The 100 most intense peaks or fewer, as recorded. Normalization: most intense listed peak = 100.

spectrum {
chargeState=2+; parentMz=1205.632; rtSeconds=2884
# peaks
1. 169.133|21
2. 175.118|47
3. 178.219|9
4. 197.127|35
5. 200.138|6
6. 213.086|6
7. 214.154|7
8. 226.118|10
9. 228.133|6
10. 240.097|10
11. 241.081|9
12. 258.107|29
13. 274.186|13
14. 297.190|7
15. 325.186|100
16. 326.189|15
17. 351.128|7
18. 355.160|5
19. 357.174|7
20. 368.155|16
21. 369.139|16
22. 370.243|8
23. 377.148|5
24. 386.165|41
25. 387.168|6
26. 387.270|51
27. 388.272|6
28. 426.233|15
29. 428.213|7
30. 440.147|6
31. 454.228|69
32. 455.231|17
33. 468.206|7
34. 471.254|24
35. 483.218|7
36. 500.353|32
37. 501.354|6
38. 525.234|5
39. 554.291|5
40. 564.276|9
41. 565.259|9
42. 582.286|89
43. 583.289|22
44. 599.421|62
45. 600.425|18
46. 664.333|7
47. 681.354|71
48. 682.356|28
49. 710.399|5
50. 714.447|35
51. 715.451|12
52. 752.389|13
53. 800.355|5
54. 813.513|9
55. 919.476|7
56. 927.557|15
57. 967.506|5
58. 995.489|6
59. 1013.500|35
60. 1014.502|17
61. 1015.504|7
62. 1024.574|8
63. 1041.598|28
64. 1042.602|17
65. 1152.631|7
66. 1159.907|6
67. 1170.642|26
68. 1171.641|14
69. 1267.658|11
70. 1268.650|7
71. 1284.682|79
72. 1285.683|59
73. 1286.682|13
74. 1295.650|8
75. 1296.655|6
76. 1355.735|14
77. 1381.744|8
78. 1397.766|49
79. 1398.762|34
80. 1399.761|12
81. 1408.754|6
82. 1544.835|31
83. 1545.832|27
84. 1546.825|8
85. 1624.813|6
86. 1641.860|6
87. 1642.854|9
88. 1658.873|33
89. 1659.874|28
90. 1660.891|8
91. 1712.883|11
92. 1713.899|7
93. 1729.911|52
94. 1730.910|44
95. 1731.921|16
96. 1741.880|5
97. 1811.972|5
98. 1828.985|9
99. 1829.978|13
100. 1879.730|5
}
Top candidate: (+26.02)-VAQEQVANFINENNVDVILVR
Confidence: 0.80
Observed mass: 2409.249 Da
Peak identities:
169.133 → a2
175.118 → y1
197.127 → b2
200.138 → QV-CO internal
228.133 → QV internal
240.097 → QE-H2O internal
258.107 → QE internal
274.186 → y2
297.190 → a3
325.186 → b3
326.189 → b3 isotope
357.174 → EQV internal
368.155 → QEQ-H2O internal
370.243 → y3-NH3
386.165 → QEQ internal
387.168 → QEQ internal isotope
387.270 → y3
388.272 → y3 isotope
426.233 → a4
428.213 → EQVA internal
454.228 → b4
455.231 → b4 isotope
500.353 → y4
501.354 → y4 isotope
554.291 → a5
564.276 → b5-H2O
565.259 → b5-NH3
582.286 → b5
583.289 → b5 isotope
599.421 → y5
600.425 → y5 isotope
664.333 → b6-NH3
681.354 → b6
682.356 → b6 isotope
714.447 → y6
715.451 → y6 isotope
752.389 → b7
813.513 → y7
927.557 → y8
995.489 → b9-H2O
1013.500 → b9
1014.502 → b9 isotope
1015.504 → b9 2nd isotope
1024.574 → y9-NH3
1041.598 → y9
1042.602 → y9 isotope
1152.631 → y10-H2O
1170.642 → y10
1171.641 → y10 isotope
1267.658 → y11-NH3
1284.682 → y11
1285.683 → y11 isotope
1286.682 → y11 2nd isotope
1397.766 → y12
1398.762 → y12 isotope
1399.761 → y12 2nd isotope
1544.835 → y13
1545.832 → y13 isotope
1546.825 → y13 2nd isotope
1641.860 → y14-NH3
1642.854 → y14-NH3 isotope
1658.873 → y14
1659.874 → y14 isotope
1660.891 → y14 2nd isotope
1712.883 → y15-NH3
1713.899 → y15-NH3 isotope
1729.911 → y15
1730.910 → y15 isotope
1731.921 → y15 2nd isotope
1828.985 → y16
1829.978 → y16 isotope

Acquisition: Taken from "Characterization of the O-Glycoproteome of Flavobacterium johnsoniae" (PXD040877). The material is from Flavobacterium johnsoniae UW101. The study characterises the O-glycoproteome of the gliding Bacteroidota bacterium Flavobacterium johnsoniae, identifying glycosylation sites and the major glycan structure. Cells were fractionated into membrane (cell envelope), soluble and culture fluid fractions. Each fraction was separated by SDS-PAGE into 12 bands and analysed. Experimental condition: strain: UW101; material: soluble fraction; extract: SDS-PAGE gel bands, trypsin digest. Digestion was done with trypsin. Instrument | Orbitrap Fusion Lumos.